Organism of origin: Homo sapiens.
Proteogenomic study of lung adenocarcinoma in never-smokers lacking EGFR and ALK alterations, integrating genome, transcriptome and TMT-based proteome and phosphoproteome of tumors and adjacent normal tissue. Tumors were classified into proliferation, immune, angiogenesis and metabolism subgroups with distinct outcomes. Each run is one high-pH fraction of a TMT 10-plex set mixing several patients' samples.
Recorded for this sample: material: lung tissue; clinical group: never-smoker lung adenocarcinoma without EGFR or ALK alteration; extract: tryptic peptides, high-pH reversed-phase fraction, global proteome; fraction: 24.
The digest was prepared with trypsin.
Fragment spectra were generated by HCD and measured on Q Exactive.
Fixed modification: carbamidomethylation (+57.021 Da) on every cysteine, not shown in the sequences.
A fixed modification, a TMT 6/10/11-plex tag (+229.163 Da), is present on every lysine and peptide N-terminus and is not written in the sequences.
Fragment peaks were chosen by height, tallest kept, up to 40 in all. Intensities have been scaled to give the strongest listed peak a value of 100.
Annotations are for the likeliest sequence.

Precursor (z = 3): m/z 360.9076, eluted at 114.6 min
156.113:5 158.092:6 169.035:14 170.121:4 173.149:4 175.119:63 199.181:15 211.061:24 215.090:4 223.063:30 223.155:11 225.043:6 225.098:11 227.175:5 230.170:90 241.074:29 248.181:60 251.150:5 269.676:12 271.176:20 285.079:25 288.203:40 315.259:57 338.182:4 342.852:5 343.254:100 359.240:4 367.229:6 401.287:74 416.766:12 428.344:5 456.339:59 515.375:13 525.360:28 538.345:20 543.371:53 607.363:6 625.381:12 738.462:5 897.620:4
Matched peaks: y1-NH3 = 158.092, y1 = 175.119, internal II-CO = 199.181, internal HI-CO = 223.155, internal SH = 225.098, internal II = 227.175, tag ion = 230.170, internal HI = 251.150, y4^2 = 269.676, y2-NH3 = 271.176, y2 = 288.203, a1 = 315.259, internal ISH = 338.182, b1 = 343.254, y3 = 401.287, a2 = 428.344, b2 = 456.339, a3 = 515.375, b3-H2O = 525.360, y4 = 538.345, b3 = 543.371, y5-H2O = 607.363, y5 = 625.381, y6 = 738.462
Potential peptides:
#1 IISHIIR (0.85)
#2 LLSHLLR (0.15)
Formula: C47[13C]4H90N13[15N]O11; Monoisotopic mass: 1079.7018 Da; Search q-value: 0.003; Measured neutral mass: 1079.701 Da